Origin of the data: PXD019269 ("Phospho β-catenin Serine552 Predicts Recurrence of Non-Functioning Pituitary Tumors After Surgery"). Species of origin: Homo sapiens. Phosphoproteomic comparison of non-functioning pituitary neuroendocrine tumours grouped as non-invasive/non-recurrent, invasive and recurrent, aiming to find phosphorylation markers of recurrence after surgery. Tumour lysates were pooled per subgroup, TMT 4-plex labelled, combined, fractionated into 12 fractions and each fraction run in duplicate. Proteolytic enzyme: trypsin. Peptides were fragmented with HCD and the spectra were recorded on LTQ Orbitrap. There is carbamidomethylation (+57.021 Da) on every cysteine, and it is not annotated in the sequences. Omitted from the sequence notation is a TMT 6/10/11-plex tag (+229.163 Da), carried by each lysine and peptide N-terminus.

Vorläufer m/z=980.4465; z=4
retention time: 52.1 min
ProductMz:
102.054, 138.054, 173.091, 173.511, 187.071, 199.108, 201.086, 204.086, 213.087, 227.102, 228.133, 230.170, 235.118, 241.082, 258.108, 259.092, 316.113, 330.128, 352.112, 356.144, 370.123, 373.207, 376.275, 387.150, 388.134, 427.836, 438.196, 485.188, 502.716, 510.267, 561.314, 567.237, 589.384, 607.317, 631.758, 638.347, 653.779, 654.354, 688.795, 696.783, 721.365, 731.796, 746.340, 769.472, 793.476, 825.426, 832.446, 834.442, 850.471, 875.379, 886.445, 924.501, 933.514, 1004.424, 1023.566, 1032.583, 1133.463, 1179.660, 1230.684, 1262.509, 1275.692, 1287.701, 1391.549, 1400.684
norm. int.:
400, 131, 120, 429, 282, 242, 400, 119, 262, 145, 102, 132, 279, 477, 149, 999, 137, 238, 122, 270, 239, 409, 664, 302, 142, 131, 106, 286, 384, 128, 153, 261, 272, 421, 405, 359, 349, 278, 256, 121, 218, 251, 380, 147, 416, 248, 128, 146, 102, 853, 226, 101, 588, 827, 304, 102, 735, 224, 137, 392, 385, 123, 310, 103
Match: EEEEEEEEEAEAGEEAVPEEEGPTVVLNPHPSLG
Confidence: 90%
Monoisotopic mass: 3917.7541 Da; Precursor mass error: +0.7 ppm; Matched intensity: 45%; Cleavages seen: 16 of 33; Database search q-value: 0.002; From protein: Chromogranin-A (CHGA, P10645); Position in protein: 228-261; Observed mass: 3917.757 Da
Fragment assignments: 102.054 [imm E]; 230.170 [whole tag]; 258.108 [internal EAG]; 316.113 [internal GEE]; 330.128 [internal EEA]; 356.144 [internal PEE]; 370.123 [internal EEE-H2O]; 373.207 [y4]; 387.150 [internal EAGE]; 388.134 [internal EEE]; 485.188 [internal PEEE]; 510.267 [y5]; 607.317 [y6]; 721.365 [y7]; 746.340 [b4]; 834.442 [y8]; 875.379 [b5]; 886.445 [y17 2+]; 933.514 [y9]; 1004.424 [b6]; 1032.583 [y10]; 1133.463 [b7]; 1230.684 [y12]; 1262.509 [b8]; 1287.701 [y13]; 1391.549 [b9]